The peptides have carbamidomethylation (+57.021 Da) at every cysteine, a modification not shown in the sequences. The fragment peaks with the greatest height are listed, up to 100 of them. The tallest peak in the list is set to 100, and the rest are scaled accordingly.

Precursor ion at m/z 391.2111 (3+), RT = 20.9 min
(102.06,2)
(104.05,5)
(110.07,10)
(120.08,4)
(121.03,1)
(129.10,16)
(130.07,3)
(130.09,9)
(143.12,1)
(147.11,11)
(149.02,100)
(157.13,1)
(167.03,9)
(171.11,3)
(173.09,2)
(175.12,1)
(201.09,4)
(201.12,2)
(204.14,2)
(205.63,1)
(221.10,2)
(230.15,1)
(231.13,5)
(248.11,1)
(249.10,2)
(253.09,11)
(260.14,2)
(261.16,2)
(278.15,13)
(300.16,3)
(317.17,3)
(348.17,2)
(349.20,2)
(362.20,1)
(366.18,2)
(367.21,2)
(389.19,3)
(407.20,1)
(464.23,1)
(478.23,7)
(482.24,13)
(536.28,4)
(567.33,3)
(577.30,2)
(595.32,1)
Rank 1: TKHDIVAEMK
Confidence: 0.99
Molecular formula: C50H86N14O16S
Precursor mass error: +4.1 ppm
Share of listed intensity explained: 40%
Order not fixed by the main ion series: T1-K2
Ion assignments: 147.11 -> y1, 278.15 -> y2, 407.20 -> y3, 478.23 -> y4, 577.30 -> y5, 230.15 -> b2, 367.21 -> b3, 482.24 -> b4, 595.32 -> b5, 129.10 -> y1-H2O, 130.09 -> y1-NH3, 260.14 -> y2-H2O, 389.19 -> y3-H2O, 349.20 -> b3-H2O, 464.23 -> b4-H2O, 567.33 -> a5, 300.16 -> int. VAE, 366.18 -> int. HDI, 102.06 -> immonium E, 104.05 -> immonium M, 110.07 -> immonium H

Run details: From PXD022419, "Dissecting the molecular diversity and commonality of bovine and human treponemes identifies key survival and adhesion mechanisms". The sample: material: cell pellet. Cleaved with trypsin. What were the spectra measured on? Q Exactive.